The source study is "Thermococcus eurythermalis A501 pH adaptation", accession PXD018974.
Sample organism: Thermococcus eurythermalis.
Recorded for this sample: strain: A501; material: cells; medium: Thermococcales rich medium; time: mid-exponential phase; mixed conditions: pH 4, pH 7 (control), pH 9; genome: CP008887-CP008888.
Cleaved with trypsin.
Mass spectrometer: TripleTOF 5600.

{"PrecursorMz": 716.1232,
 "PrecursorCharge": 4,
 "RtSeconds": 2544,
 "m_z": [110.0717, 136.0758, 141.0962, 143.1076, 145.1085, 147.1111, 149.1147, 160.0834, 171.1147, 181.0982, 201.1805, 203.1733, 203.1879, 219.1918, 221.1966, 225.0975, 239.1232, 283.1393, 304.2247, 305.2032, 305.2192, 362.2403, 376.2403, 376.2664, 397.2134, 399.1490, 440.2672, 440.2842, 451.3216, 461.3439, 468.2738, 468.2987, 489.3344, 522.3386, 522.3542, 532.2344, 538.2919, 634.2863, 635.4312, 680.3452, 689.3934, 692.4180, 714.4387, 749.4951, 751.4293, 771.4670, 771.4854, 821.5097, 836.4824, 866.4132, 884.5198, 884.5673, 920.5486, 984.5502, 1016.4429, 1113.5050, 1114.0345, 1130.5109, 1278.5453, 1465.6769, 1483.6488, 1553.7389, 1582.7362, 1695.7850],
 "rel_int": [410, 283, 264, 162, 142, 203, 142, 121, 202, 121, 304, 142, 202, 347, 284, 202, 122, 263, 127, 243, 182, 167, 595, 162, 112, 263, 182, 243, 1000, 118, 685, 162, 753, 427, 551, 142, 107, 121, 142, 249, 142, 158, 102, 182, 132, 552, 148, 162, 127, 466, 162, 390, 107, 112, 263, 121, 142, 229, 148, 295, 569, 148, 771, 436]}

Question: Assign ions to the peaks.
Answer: 110.0717 is imm. H; 136.0758 is imm. Y; 225.0975 is HS internal; 399.1490 is PDAD internal; 440.2842 is a1+; 451.3216 is y1+; 468.2738 is b1+; 522.3542 is y2+; 532.2344 is PTFGE internal; 634.2863 is b8++; 635.4312 is y3+; 680.3452 is b3+; 821.5097 is y5+; 866.4132 is b5+; 1114.0345 is b17++; 1130.5109 is b7+; 1465.6769 is b10-H2O+; 1483.6488 is b10+; 1582.7362 is b11+; 1695.7850 is b12+

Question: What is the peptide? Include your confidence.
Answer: (itraq8)-YPDADYTHSEVLPTFGELAK(itraq8) (99%)

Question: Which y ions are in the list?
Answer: y1, y2, y3 and y5.

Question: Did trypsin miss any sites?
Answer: None.

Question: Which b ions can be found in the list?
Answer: b1, b3, b5, b7, b8, b10, b11, b12 and b17.